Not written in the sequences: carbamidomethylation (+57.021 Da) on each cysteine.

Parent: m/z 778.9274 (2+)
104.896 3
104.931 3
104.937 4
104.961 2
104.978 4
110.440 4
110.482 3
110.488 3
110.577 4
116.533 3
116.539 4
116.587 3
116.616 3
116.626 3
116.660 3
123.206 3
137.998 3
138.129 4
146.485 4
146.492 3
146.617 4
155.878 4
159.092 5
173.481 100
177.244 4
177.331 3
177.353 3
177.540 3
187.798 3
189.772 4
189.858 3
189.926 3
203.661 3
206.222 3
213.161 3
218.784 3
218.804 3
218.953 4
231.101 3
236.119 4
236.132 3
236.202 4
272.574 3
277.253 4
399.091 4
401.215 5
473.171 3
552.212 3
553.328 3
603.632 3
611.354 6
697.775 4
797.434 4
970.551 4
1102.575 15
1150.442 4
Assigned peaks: y(3) +PER 401.215; y(5) +PL 611.354; y(6) +W 797.434; y(9) +GFT 1102.575; b(2) +VL 213.161; imm(W) 159.092
Proposed peptide: VLELGFTWPLPER (90%)
Elemental formula: C75H113N17O19
Monoisotopic mass: 1555.8399 Da
Bond coverage: 5 of 12
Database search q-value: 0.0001
Protein match: Indolepyruvate oxidoreductase subunit IorA (DVU_1951, Q72AP1)
Precursor neutral mass: 1555.840 Da

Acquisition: Sampled organism(s): Nitratidesulfovibrio vulgaris str. Hildenborough. enzyme=trypsin. Measured on Orbitrap Fusion (HCD).